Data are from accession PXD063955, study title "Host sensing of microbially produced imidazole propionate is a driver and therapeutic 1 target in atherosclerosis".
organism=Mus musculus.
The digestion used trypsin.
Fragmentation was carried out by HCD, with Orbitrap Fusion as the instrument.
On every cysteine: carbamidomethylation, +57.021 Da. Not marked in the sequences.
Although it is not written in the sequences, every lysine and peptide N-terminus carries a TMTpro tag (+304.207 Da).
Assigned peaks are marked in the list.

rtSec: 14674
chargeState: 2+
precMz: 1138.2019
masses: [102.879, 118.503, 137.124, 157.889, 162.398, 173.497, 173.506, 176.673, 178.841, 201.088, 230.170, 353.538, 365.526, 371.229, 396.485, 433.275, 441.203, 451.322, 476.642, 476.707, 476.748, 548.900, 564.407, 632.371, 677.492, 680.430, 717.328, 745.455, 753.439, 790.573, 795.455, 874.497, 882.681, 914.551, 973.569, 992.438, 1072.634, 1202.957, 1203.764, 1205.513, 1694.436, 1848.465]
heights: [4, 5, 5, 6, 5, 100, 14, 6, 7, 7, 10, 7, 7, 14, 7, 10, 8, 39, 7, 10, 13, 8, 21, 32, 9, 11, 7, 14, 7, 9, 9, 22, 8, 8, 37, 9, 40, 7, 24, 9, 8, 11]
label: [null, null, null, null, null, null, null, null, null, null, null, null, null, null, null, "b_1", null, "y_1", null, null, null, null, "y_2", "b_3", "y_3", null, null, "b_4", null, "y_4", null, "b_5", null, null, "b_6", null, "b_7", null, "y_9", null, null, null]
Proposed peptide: QAQIEVVPSASALIIK
Match probability: 0.99
Mods: only the fixed ones | Formula: C91[13C]14H181N21[15N]4O29 | Calculated monoisotopic mass: 2274.3808 Da | Mass error: +3.7 ppm | Share of listed intensity explained: 43% | Cleavages seen: 10 of 15 | From protein: Large ribosomal subunit protein uL11 (Rpl12, P35979) | Position in protein: 68-83 | Organism: Mus musculus | Residues the ladder does not order: A2-Q3, P8-A12